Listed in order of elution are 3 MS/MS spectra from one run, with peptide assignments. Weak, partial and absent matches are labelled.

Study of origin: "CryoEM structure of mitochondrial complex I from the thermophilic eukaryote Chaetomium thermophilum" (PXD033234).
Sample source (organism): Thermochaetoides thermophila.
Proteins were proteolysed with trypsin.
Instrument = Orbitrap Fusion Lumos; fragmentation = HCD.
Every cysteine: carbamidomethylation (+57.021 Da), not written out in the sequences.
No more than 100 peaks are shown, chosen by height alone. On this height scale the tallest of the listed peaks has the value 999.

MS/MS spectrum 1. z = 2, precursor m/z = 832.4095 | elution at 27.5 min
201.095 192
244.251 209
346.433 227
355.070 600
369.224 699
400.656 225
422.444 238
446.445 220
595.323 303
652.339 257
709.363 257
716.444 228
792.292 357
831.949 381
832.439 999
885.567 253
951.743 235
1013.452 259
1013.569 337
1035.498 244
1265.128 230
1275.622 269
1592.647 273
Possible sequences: no peptide assigned
Neutral mass: 1662.804 Da

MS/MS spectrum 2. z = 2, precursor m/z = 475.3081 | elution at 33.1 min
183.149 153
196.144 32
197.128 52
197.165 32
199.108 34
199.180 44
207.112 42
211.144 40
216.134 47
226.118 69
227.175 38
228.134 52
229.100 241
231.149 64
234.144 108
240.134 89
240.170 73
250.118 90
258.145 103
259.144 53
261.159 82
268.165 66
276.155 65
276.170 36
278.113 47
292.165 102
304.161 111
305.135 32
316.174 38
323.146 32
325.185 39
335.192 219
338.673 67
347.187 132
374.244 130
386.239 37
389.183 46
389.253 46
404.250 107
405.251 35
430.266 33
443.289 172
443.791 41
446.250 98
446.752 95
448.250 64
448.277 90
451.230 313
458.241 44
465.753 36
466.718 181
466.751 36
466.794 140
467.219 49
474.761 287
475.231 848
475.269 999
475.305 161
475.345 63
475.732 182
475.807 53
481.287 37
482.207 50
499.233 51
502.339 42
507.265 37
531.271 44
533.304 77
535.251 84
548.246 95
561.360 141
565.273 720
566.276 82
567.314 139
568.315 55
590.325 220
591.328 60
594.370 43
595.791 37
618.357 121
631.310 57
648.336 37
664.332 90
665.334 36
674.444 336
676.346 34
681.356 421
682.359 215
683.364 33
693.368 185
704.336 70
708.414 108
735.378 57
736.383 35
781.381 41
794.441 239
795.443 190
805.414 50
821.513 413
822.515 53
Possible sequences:
1) KFLLITSK (confidence 98%)
Precursor error: +0.9 ppm
Bonds covered: 6 of 7
Neutral mass: 948.602 Da
What each peak is: 821.513 = y7 | 674.444 = y6 | 335.192 = y3 | 475.305 = parent++ | 561.360 = y5 | 466.794 = parent-NH3++ | 374.244 = FLL internal | 234.144 = y2 | 448.277 = y4 | 475.807 = parent++ iso1 | 259.144 = b2-NH3 | 822.515 = y7 iso1 | 216.134 = y2-H2O | 389.253 = b3 | 502.339 = b4 | 276.170 = b2 | 430.266 = y4-H2O
Another precursor seems to contribute: GQHLALDVGGSTLR, 3+, precursor 475.26. Ions: 323.146 = b3 | 507.265 = b5 | 533.304 = y5 | 590.325 = y6 | 735.378 = b7

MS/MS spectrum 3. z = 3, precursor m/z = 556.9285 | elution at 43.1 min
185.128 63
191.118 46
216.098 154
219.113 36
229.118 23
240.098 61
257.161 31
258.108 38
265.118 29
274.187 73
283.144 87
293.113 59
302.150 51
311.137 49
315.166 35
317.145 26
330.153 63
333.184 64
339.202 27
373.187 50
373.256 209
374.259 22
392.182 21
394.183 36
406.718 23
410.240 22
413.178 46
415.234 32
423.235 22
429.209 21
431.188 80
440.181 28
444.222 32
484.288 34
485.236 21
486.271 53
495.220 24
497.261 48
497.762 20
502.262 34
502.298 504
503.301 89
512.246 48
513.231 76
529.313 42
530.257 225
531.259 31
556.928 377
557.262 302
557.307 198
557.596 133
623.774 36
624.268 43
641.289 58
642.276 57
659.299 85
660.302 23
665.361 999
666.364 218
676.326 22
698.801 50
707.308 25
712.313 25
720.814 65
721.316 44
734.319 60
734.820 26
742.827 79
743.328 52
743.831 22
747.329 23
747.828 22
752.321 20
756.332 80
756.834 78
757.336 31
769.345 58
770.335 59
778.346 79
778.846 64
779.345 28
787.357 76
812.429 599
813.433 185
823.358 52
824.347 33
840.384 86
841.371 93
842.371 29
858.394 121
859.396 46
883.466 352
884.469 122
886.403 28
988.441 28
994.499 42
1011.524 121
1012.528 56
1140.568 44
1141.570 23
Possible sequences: no peptide assigned
Neutral mass: 1667.764 Da